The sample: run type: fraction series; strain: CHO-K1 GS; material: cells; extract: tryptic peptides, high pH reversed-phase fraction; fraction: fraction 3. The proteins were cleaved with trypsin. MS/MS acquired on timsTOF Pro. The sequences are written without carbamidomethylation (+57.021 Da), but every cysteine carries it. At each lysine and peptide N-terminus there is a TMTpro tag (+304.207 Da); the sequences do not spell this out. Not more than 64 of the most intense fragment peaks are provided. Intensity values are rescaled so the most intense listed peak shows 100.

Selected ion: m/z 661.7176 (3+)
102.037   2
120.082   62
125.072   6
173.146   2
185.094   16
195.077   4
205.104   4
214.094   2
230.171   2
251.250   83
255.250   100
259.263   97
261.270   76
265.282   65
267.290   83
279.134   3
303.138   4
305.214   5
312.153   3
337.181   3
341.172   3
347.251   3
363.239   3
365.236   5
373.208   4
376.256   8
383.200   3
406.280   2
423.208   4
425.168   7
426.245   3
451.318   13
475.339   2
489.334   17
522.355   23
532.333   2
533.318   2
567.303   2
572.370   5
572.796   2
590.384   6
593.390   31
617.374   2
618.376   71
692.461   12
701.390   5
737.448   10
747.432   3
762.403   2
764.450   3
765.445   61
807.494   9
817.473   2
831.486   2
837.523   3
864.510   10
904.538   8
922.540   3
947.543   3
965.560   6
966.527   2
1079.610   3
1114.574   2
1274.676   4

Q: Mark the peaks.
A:
451.32 y1 +K
522.36 y2 +A
593.39 y3 +A
692.46 y4 +V
807.49 y5 +D
904.54 y6 +P
489.33 b2 +AL
618.38 b3 +E
765.45 b4 +F
864.51 b5 +V
965.56 b6 +T
1079.61 b7 +N
747.43 b4-H2O
947.54 b6-H2O
590.38 a3
737.45 a4
312.15 int PDV
120.08 imm. F
305.21 tag ion

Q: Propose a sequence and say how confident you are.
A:
1. ALEFVTNPDVAAK 99%